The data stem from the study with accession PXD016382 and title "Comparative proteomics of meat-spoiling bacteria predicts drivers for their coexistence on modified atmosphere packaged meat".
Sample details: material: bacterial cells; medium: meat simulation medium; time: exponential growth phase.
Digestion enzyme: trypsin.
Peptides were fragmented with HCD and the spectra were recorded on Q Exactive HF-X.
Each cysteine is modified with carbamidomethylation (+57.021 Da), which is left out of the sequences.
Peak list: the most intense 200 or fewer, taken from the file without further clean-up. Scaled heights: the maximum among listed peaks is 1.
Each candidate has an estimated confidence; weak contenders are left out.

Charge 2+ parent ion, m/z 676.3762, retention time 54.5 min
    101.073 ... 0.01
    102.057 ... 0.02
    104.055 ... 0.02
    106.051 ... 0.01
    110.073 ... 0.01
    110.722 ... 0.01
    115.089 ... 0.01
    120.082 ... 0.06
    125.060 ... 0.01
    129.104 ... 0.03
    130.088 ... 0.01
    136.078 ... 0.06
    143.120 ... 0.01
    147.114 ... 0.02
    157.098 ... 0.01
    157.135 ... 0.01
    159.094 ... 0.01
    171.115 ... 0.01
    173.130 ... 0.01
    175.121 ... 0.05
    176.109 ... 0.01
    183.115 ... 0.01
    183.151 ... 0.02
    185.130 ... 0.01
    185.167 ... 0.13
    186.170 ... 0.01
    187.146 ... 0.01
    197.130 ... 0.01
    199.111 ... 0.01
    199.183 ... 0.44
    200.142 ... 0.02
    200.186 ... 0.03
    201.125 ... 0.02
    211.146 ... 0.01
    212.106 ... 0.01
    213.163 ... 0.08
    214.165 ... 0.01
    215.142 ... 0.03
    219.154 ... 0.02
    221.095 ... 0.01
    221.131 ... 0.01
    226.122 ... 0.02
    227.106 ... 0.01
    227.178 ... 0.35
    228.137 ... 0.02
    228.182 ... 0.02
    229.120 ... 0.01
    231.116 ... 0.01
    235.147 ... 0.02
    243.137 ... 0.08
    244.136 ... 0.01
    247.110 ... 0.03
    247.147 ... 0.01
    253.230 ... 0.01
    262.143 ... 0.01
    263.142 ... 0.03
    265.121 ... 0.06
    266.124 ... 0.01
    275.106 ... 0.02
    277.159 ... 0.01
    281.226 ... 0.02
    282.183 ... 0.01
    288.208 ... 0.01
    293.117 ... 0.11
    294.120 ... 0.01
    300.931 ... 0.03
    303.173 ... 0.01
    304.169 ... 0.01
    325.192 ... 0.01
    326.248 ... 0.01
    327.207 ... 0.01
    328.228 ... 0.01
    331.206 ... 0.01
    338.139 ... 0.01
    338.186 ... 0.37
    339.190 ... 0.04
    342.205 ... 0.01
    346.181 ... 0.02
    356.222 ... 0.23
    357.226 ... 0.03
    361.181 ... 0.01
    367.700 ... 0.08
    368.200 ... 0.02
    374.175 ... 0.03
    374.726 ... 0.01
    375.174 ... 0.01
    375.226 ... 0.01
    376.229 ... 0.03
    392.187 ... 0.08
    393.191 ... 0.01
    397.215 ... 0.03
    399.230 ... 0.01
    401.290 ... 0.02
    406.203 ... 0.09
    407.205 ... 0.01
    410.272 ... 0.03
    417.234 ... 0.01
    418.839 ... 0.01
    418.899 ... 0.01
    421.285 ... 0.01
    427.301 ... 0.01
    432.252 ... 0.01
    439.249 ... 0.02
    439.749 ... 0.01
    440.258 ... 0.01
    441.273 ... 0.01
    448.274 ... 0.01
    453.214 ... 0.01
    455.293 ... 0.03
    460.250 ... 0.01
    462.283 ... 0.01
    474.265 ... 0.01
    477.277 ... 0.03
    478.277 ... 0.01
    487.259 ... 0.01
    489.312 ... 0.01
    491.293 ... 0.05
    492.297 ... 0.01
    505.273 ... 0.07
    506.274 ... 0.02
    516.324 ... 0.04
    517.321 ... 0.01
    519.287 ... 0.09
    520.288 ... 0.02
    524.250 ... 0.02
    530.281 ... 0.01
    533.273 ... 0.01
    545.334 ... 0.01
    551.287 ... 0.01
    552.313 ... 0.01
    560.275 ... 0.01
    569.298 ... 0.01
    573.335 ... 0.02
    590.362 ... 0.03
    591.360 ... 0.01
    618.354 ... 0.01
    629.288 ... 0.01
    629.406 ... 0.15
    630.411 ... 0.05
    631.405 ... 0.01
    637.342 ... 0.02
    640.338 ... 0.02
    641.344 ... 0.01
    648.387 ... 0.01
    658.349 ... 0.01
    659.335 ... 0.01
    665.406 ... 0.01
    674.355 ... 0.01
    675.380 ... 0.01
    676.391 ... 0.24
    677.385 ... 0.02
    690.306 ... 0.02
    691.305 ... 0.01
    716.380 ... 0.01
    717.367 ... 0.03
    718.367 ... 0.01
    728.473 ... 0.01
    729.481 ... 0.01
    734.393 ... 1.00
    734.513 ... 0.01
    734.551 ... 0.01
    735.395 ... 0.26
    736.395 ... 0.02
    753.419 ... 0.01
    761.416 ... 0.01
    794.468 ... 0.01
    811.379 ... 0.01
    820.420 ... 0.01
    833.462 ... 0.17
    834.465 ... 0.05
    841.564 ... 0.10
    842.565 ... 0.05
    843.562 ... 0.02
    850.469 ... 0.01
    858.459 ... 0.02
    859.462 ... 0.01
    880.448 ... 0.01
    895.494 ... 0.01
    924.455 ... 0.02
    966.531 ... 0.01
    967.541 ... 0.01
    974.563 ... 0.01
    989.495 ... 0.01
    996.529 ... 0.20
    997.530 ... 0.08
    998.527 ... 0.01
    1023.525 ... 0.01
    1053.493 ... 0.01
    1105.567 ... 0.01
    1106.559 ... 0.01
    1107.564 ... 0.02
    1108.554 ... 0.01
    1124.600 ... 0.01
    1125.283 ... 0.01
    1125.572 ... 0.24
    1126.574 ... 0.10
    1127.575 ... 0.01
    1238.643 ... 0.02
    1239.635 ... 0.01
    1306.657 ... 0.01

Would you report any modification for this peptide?
No modification to report.

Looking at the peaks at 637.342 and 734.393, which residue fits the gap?
Gap of 97.051 observed, consistent with residue mass 97.053 for proline (P).

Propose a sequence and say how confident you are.
1) LLEYVPLADYR, near certain

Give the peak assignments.
175.121: y1+, 338.186: y2+, 453.214: y3+, 524.250: y4+, 637.342: y5+, 734.393: y6+, 367.700: y6++, 833.462: y7+, 417.234: y7++, 996.529: y8+, 1125.572: y9+, 227.178: b2+, 356.222: b3+, 519.287: b4+, 618.354: b5+, 716.380: y6-H2O+, 717.367: y6-NH3+, 1107.564: y9-H2O+, 199.183: a2+, 328.228: a3+, 491.293: a4+, 590.362: a5+, 157.135: int LA-CO, 183.151: int PL-CO, 185.130: int LA, 197.130: int VP, 211.146: int PL, 215.142: int LE-CO, 235.147: int YV-CO, 243.137: int LE, 263.142: int YV, 265.121: int EY-CO, 275.106: int EY-H2O, 282.183: int PLA, 293.117: int EY, 374.175: int EYV-H2O, 392.187: int EYV, 397.215: int PLAD, 406.203: int LEY, 505.273: int LEYV, 560.275: int PLADY, 102.057: immonium E, 136.078: immonium Y, 200.186: a2+ isotope, 228.182: b2+ isotope, 266.124: int EY-CO isotope, 294.120: int EY isotope, 339.190: y2+ isotope, 357.226: b3+ isotope, 368.200: y6++ isotope, 393.191: int EYV isotope, 407.205: int LEY isotope, 492.297: a4+ isotope, 506.274: int LEYV isotope, 520.288: b4+ isotope, 591.360: a5+ isotope, 718.367: y6-NH3+ isotope, 735.395: y6+ isotope, 736.395: y6+ 2nd isotope, 834.465: y7+ isotope, 997.530: y8+ isotope, 998.527: y8+ 2nd isotope, 1126.574: y9+ isotope, 1127.575: y9+ 2nd isotope

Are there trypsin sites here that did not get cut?
None.

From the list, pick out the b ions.
b2, b3, b4 and b5.

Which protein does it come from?
Probable potassium transport system protein Kup (kup, A0AAW9JWQ3, Carnobacterium maltaromaticum), residues 463 to 473.

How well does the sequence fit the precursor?
The error is +14.4 ppm relative to the theoretical m/z of 676.3665.